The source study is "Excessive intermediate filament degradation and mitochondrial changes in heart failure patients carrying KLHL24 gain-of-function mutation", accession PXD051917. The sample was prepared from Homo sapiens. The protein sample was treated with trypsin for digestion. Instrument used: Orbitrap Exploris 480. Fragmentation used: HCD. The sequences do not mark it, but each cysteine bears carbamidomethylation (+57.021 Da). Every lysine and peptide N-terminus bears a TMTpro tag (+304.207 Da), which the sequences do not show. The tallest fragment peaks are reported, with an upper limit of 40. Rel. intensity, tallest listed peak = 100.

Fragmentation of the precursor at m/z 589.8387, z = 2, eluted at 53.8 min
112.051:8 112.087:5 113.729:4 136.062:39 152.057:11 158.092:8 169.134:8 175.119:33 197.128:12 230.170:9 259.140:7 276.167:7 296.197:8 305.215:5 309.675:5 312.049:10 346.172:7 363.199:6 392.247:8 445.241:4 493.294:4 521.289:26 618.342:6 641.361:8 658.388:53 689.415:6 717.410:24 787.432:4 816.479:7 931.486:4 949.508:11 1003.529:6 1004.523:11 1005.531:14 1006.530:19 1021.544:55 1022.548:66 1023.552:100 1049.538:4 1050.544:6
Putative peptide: SEPVVSTR (confidence 0.99)
Monoisotopic mass: 1177.6627 Da
Error: +0.1 ppm
Matched intensity: 37%
Backbone bonds with an ion: 7 of 7
Species: Homo sapiens
Measured neutral mass: 1177.663 Da
Ion assignments:
112.087 R-NH3 immonium
158.092 y1-NH3+
175.119 y1+
259.140 y2-NH3+
276.167 y2+
296.197 internal PVV
305.215 whole tag
346.172 y3-NH3+
363.199 y3+
392.247 b1+
445.241 y4-NH3+
493.294 a2+
521.289 b2+
618.342 b3+
641.361 y6-NH3+
658.388 y6+
689.415 a4+
717.410 b4+
787.432 y7+
816.479 b5+